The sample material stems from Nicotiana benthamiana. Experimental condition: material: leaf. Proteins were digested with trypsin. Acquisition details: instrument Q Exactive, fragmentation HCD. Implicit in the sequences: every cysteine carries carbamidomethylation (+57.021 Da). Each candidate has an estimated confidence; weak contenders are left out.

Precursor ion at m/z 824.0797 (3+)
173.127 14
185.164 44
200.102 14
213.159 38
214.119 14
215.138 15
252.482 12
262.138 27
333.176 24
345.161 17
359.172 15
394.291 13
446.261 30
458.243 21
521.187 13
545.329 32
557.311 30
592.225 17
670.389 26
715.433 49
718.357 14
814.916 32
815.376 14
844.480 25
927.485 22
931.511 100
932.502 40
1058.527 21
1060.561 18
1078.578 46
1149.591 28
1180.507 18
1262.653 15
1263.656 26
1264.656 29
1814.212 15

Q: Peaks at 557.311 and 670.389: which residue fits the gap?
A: Measured gap 113.078 versus residue mass 113.084: a match to leucine or isoleucine (L/I).

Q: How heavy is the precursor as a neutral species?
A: M = (m/z − 1.00728) × 3 = 2469.217 Da.

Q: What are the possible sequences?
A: LVVNMIMGSMMNAFSEGIVLADK
Estimated confidence: high
Not ruled out: none

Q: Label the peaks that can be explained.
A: y2 +DK (262.14) | y3 +A (333.18) | y4 +L (446.26) | y5 +V (545.33) | y7 +GI (715.43) | y8 +E (844.48) | y9 +S (931.51) | y10 +F (1078.58) | y12 +NA (1263.66) | b2 +LV (213.16) | b5 +VNM (557.31) | b6 +I (670.39) | y10-H2O (1060.56) | b9-H2O (927.49) | b10-H2O (1058.53) | a2 (185.16) | int(VN) (214.12) | int(VNM) (345.16) | int(NMI) (359.17) | int(VNMI) (458.24) | y12 isotope (1264.66)